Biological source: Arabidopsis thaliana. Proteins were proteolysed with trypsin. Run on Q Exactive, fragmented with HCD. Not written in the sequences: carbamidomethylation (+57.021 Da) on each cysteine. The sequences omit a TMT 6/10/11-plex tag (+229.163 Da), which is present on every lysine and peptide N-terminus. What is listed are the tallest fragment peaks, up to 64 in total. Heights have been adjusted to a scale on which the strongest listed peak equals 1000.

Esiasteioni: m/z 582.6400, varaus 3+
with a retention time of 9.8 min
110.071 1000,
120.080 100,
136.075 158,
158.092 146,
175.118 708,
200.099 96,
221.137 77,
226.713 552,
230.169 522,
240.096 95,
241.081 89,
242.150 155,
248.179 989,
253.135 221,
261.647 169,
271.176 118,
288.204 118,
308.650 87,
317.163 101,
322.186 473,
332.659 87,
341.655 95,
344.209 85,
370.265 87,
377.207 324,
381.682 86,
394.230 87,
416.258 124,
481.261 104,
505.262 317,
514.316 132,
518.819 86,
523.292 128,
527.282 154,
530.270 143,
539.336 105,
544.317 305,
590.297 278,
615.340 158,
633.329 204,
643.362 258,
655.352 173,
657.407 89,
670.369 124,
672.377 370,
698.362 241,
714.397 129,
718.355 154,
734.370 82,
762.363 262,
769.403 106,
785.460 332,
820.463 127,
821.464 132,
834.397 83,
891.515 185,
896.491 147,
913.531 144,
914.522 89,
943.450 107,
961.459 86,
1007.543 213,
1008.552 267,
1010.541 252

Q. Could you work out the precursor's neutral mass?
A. 1744.898 Da. Working: subtract the proton mass 1.00728 from the m/z, then multiply by 3.

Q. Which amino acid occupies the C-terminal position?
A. R = arginine.

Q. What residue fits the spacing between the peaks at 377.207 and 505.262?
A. That is a gap of 128.055, so it matches glutamine (Q) (residue mass 128.059).

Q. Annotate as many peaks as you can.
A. 175.118 -> y1 +R; 288.204 -> y2 +I; 416.258 -> y3 +Q; 544.317 -> y4 +Q; 672.377 -> y5 +Q; 785.460 -> y6 +L; 913.531 -> y7 +Q; 377.207 -> b1 +M(ox); 505.262 -> b2 +Q; 633.329 -> b3 +Q; 762.363 -> b4 +E; 961.459 -> b6 +AQ; 158.092 -> y1-NH3; 271.176 -> y2-NH3; 527.282 -> y4-NH3; 655.352 -> y5-NH3; 896.491 -> y7-NH3; 698.362 -> b4-CH4SO; 769.403 -> b5-CH4SO; 943.450 -> b6-H2O; 1010.541 -> b7-CH4SO; 734.370 -> a4; 230.169 -> intact tag; 914.522 -> y7 isotope

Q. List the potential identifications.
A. M(ox)QQEAQLQQQIR, probability 99%

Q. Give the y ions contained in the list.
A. y1, y2, y3, y4, y5, y6 and y7.

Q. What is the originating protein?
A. Uncharacterized protein At5g49220 (At5g49220, Q8VZK6), residues 29 to 40; the same sequence is also encoded elsewhere (other genes: 1).